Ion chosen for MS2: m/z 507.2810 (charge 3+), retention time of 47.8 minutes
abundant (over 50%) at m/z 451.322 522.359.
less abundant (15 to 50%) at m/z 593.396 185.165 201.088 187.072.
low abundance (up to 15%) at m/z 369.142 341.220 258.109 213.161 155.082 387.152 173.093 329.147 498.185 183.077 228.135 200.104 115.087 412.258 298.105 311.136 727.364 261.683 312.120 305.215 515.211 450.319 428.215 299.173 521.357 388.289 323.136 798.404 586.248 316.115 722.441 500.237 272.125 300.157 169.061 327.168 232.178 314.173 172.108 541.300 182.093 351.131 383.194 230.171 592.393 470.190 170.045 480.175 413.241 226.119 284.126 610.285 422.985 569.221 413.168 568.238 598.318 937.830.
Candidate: IVQAEGEAEAAK[TMTpro]
Conf.: 0.99
Could also be: none close
Bond coverage: 10 of 11
Source protein: Prohibitin-2 (Phb2, O35129)
Precursor neutral mass: 1518.821 Da
Peak assignments: int. EG-H2O 169.061; int. QA-CO 172.108; int. AE-CO 173.093; int. AE-H2O 183.077; a2 185.165; int. EG 187.072; int. QA 200.104; int. AE 201.088; b2 213.161; int. VQ 228.135; int. AEG 258.109; y2++ 261.683; int. AEA 272.125; int. EGE-H2O 298.105; int. VQA 299.173; whole tag 305.215; int. QAE-H2O 311.136; int. EGE 316.115; int. QAE 329.147; b3 341.220; int. AEGE 387.152; b4 412.258; int. VQAE 428.215; y1 451.322; y2 522.359; b5 541.300; y3 593.396; b6 598.318; y4 722.441; b7 727.364; b8 798.404

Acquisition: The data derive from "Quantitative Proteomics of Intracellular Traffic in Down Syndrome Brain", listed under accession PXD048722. The sample originates from Mus musculus. The study asks whether chronic fluoxetine treatment in young adulthood changes the synaptic proteome of the cerebral cortex in the Ts65Dn Down syndrome mouse model compared with euploid littermates. Male trisomic and euploid mice received fluoxetine or water from 28 to 88 days of age (4 per group), and synaptic fractions were compared by multiplexed quantitative proteomics. The sample: strain: Ts65Dn x B6C3F1 offspring; material: cerebral cortex synaptic fraction; extract: Triton-insoluble synaptic fraction. Proteolysis: trypsin. The instrument in this experiment was Orbitrap Fusion.